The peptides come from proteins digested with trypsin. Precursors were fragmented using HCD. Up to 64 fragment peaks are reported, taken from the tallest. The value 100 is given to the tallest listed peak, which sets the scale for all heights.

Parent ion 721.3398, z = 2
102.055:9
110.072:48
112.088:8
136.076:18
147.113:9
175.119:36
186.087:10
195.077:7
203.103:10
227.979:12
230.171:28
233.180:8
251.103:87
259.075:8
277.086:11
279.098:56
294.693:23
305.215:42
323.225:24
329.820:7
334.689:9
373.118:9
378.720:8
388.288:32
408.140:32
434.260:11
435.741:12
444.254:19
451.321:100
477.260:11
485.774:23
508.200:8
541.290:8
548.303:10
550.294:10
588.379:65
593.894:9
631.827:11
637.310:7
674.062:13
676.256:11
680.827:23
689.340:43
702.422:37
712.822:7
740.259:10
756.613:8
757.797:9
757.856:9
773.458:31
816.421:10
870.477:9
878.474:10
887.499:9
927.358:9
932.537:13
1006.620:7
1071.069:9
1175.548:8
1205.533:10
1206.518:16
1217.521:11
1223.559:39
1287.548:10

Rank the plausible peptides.
DYEM(+15.99)NANHK(+304.21) (99%)

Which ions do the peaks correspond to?
mz,ion
102.055,imm. E
110.072,imm. H
136.076,imm. Y
186.087,internal-NA
251.103,a2
259.075,internal-EM(+15.99)-H2O
277.086,internal-EM(+15.99)
279.098,b2
305.215,intact tag
378.720,y4-NH3^2
408.140,b3
435.741,y5-NH3^2
444.254,y5^2
451.321,y1
588.379,y2
676.256,b6-CH4SO
689.340,precursor-CH4SO^2
702.422,y3
712.822,precursor-NH3^2
740.259,b6
773.458,y4
870.477,y5-NH3
887.499,y5
927.358,b8-CH4SO

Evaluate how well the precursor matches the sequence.
The error is +1.5 ppm, given a calculated m/z of 721.3387.

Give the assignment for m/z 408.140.
The peak at m/z 408.140 is assigned to b3, which represents the first 3 residues (DYE), charge 1+.

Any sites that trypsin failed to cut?
Zero missed sites.